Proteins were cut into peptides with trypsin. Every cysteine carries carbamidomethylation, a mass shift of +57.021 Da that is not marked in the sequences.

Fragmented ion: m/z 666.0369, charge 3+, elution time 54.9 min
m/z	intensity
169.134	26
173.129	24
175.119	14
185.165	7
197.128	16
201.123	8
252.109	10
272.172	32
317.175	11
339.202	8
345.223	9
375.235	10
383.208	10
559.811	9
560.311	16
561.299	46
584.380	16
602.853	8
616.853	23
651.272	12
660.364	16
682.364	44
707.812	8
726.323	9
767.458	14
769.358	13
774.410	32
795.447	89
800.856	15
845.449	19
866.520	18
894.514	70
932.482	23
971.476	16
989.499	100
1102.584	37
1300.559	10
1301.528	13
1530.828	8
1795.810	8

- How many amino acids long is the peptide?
  Residues: 21.

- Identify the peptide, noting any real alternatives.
  GRPGGGSLLVLGSANVGESLR, probability 99%

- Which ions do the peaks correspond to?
  173.13 = internal SL-CO, 175.12 = y(1)+, 201.12 = internal SL, 375.24 = y(3)+, 561.30 = y(5)+, 660.36 = y(6)+, 682.36 = b(8)+, 767.46 = a(9)+, 774.41 = y(7)+, 795.45 = b(9)+, 845.45 = y(8)+, 866.52 = a(10)+, 894.51 = b(10)+, 932.48 = y(9)+, 989.50 = y(10)+, 1102.58 = y(11)+

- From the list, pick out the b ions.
  b8, b9 and b10.

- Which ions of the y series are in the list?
  y1, y3, y5, y6, y7, y8, y9, y10 and y11.

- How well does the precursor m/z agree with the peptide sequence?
  Referenced to the computed m/z of 666.0360, the error is +1.4 ppm.